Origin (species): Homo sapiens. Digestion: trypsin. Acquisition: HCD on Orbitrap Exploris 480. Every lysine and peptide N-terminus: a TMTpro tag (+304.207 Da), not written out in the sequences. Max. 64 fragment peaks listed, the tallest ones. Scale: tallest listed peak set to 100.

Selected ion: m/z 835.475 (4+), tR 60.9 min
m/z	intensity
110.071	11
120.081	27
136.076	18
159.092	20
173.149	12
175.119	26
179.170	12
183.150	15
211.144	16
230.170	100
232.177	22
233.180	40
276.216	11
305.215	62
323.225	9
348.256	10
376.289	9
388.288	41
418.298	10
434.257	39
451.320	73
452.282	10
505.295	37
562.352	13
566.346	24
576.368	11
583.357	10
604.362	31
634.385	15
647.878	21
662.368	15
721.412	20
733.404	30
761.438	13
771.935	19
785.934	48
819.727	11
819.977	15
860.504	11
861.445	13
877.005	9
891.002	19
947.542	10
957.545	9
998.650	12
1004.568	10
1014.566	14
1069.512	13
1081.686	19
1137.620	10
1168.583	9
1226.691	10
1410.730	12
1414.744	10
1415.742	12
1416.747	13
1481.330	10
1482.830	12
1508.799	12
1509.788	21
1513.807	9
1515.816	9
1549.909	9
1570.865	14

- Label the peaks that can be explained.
  y1 +K = 451.320, y2 +D = 566.346, y3 +K = 998.650, b1 +E = 434.257, b2 +A = 505.295, b3 +V = 604.362, b4 +E = 733.404, b5++ +K = 583.357, b6++ +E = 647.878, b7++ +F = 721.412, b8 +E = 1570.865, b8++ = 785.934, b10++ +PL = 891.002, b11++ +L = 947.542, b12++ +N = 1004.568, y4-CH4SO = 1081.686, y11-NH3++ = 1014.566, a3 = 576.368, immonium F = 120.081, immonium W = 159.092, tag ion = 305.215

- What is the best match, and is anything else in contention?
  * EAVEKEFEPLLNWM[+15.9949]KDK	99%

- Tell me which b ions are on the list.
  b1, b2, b3, b4, b5, b6, b7, b8, b10, b11 and b12.